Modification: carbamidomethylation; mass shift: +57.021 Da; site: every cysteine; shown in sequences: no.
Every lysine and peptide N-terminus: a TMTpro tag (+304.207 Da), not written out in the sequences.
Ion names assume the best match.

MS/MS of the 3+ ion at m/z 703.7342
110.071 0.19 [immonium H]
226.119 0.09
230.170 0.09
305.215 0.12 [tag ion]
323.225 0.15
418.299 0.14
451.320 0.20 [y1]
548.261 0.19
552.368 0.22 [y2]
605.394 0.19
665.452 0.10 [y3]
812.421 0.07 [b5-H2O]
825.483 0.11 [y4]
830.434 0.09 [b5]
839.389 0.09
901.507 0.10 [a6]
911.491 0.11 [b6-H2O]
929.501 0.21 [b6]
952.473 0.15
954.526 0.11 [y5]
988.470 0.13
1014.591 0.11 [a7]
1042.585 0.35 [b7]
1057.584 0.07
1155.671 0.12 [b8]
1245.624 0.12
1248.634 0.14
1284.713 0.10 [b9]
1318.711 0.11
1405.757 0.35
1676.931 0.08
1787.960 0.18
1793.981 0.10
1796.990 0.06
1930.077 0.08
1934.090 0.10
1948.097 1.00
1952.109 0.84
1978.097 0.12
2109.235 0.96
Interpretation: HATDTVLIECLTK [0.99]
Modified residues: only the fixed ones
Elemental formula: C80[13C]14H159N19[15N]4O28S
Calculated monoisotopic mass: 2108.1797 Da
Precursor error: +0.5 ppm
Share of listed intensity explained: 29%
Backbone bonds with an ion: 8 of 12
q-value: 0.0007
Stretches of unproven order: H1-T5

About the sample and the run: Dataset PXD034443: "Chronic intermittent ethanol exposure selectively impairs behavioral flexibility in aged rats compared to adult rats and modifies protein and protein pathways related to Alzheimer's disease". Organism: Rattus norvegicus. Sample conditions: material: hippocampus; time: aged (70 weeks old at start); tmt mix: ethanol gavage and water gavage rats; fraction: 4. Enzymatic digestion was performed using trypsin. For these measurements the instrument was Q Exactive HF.